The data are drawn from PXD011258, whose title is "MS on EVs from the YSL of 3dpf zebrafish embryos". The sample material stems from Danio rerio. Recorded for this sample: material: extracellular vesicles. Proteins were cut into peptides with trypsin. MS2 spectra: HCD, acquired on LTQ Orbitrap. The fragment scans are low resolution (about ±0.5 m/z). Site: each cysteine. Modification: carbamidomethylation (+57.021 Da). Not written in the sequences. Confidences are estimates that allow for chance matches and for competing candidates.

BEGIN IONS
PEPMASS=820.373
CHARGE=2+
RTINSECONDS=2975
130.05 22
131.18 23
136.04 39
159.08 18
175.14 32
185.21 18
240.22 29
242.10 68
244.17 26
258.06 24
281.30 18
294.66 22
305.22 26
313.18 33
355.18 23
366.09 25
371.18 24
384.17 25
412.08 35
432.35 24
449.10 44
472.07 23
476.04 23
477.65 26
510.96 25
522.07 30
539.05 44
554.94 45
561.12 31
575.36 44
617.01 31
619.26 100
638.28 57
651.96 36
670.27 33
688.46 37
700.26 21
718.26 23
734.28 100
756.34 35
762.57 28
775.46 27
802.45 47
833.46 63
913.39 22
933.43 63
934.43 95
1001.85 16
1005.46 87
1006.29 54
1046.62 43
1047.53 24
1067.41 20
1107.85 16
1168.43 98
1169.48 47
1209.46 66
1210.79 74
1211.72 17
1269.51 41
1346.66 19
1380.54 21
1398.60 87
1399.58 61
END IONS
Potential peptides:
- IQETYGDVN[Deamidated]GLCNR, probability 0.99
Modified residues: deamidation on N9 | Elemental formula: C67H106N20O26S | Calculated monoisotopic mass: 1638.7308 Da | Matched intensity: 40% | Bond coverage: 9 of 13 | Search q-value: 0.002 | Protein: Plasma membrane calcium-transporting ATPase 1 isoform X1 (atp2b1a, A0AC58J5Q6) | Protein positions: 44-57 | Organism: Danio rerio | Precursor neutral mass: 1638.731 Da
Fragment ions:
- imm. Y, 136.04
- y1, 175.14
- b2, 242.10
- b3, 371.18
- y3, 449.10
- b4, 472.07
- y5, 619.26
- y12^2+, 700.26
- y6, 734.28
- y7, 833.46
- y9, 1005.46
- y9 isotope, 1006.29
- y10, 1168.43
- y10 isotope, 1169.48
- y11, 1269.51
- y12-18, 1380.54
- y12, 1398.60
- y12 isotope, 1399.58